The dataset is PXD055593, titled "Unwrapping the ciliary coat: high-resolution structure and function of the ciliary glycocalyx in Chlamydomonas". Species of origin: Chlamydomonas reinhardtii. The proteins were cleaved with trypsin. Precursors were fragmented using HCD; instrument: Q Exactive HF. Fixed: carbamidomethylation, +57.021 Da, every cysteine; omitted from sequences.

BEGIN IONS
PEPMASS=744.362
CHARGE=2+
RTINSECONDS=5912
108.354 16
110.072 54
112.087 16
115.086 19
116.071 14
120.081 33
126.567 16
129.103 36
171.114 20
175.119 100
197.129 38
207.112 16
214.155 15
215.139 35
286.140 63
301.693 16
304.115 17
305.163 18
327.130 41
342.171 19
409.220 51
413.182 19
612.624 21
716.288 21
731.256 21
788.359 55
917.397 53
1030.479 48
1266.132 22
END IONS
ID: LGDATIEYSESFR
Confidence: confident
Modifications: none; Elemental formula: C65H98N16O24; Calculated mass: 1486.6940 Da; Explained intensity: 60%; Cleavages seen: 7 of 12; Source protein: Dynein axonemal heavy chain 7 (CHLRE_05g244250v5, A0A2K3DSC5); Residues: 3343-3355; Measured neutral mass: 1486.709 Da
Peak identities: 175.119 y1; 286.140 b3; 788.359 y6; 917.397 y7; 409.220 y3; 1030.479 y8; 197.129 int TI-H2O; 215.139 int TI; 120.081 imm F; 171.114 b2; 305.163 y2-NH3; 304.115 int SES; 112.087 imm R-NH3